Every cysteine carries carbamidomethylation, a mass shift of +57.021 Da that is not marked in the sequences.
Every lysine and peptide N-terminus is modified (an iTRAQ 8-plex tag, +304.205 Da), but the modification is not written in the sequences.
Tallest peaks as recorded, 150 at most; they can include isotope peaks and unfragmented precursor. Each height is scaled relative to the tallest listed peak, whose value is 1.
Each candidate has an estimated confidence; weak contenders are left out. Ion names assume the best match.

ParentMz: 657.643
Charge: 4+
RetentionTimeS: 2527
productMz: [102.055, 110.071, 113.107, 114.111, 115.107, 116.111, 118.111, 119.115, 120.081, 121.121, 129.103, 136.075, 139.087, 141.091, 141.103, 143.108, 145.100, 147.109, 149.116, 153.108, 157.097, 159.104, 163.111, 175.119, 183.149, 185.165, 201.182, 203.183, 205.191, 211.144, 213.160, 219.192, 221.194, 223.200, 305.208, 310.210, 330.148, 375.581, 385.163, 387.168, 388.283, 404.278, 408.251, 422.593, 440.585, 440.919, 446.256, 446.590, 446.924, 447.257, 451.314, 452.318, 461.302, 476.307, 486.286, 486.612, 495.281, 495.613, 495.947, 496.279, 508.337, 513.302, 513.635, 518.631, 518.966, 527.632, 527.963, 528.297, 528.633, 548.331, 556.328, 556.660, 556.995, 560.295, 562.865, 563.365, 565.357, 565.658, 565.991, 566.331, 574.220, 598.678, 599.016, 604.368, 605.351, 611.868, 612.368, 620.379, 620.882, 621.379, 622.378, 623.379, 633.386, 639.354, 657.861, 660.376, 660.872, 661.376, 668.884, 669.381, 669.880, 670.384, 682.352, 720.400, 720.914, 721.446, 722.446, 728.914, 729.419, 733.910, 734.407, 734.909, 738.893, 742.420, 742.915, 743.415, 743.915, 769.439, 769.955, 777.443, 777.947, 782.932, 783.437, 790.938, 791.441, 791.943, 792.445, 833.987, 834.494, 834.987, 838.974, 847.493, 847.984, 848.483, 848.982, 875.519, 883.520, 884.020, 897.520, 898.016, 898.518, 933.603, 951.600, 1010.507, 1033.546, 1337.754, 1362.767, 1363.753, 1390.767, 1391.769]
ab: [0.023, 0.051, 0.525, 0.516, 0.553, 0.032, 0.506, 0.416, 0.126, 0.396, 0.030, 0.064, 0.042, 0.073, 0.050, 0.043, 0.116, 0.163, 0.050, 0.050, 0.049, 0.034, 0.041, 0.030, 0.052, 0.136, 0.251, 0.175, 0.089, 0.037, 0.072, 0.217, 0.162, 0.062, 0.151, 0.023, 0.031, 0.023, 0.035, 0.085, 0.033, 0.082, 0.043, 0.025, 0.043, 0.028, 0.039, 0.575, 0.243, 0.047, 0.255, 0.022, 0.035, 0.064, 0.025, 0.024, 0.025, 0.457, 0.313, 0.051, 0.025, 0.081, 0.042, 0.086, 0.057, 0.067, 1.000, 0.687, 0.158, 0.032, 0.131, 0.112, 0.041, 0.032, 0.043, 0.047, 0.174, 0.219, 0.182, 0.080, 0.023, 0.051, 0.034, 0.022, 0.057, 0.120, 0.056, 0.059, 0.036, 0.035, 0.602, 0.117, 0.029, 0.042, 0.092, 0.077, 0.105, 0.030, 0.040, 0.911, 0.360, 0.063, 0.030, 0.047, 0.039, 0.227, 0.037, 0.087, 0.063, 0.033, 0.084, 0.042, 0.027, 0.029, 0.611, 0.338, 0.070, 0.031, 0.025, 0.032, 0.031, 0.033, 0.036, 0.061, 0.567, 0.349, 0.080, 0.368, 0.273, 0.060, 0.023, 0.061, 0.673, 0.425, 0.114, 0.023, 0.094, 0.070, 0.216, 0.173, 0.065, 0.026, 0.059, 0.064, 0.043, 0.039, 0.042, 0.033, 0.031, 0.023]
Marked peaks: 451.314 = y1 +K | 565.357 = y2 +N | 622.378 = y3 +G | 721.446 = y4 +V | 933.603 = y6 +VL | 838.974 = y12++ | 404.278 = b1 +V | 951.600 = b3 +KD | 476.307 = b3++ | 611.868 = b5++ +RD | 408.251 = b5+++ | 1337.754 = b6 +D | 669.381 = b6++ | 446.590 = b6+++ | 742.915 = b7++ +F | 495.613 = b7+++ | 791.441 = b8++ +P | 527.963 = b8+++ | 847.984 = b9++ +I | 565.658 = b9+++ | 897.520 = b10++ +V | 598.678 = b10+++ | 548.331 = y2-NH3 | 604.368 = y3-H2O | 605.351 = y3-NH3 | 660.376 = b6-H2O++ | 660.872 = b6-NH3++ | 733.910 = b7-H2O++ | 734.407 = b7-NH3++ | 782.932 = b8-NH3++ | 129.103 = internal-VG-CO | 157.097 = internal-VG | 183.149 = internal-PI-CO | 185.165 = internal-IV-CO | 211.144 = internal-PI | 213.160 = internal-IV | 310.210 = internal-PIV | 305.208 = whole tag | 113.107 = reporter | 114.111 = reporter | 115.107 = reporter | 116.111 = reporter | 118.111 = reporter | 119.115 = reporter | 121.121 = reporter | 446.924 = b6+++ M+1 | 447.257 = b6+++ M+2 | 452.318 = y1 M+1 | 495.947 = b7+++ M+1 | 496.279 = b7+++ M+2 | 528.297 = b8+++ M+1 | 528.633 = b8+++ M+2 | 565.991 = b9+++ M+1 | 599.016 = b10+++ M+1 | 612.368 = b5++ M+1 | 623.379 = y3 M+1 | 661.376 = b6-NH3++ M+1 | 669.880 = b6++ M+1 | 670.384 = b6++ M+2 | 722.446 = y4 M+1 | 734.909 = b7-NH3++ M+1 | 743.415 = b7++ M+1 | 743.915 = b7++ M+2 | 783.437 = b8-NH3++ M+1 | 791.943 = b8++ M+1 | 792.445 = b8++ M+2 | 848.483 = b9++ M+1 | 848.982 = b9++ M+2 | 898.016 = b10++ M+1 | 898.518 = b10++ M+2
Assignment: VKDRDDFPIVLVGNK, 99%
Modifications: only the fixed ones | Chemical formula: C98[13C]21H199N30[15N]3O32 | Share of listed intensity explained: 74% | Backbone bonds with an ion: 12 of 14 | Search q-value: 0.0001 | From protein: RAS related (RRAS, A0A8C2RT55) | Taxon: Capra hircus | Stretches of unproven order: K2-D3, R4-D5

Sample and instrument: The sample under study is from Capra hircus. Conditions of this sample: strain: Anhui white goat; material: ovary; itraq mix: prepubertal and pubertal ovaries. Proteolysis was carried out with trypsin. The spectra were recorded on Q Exactive HF.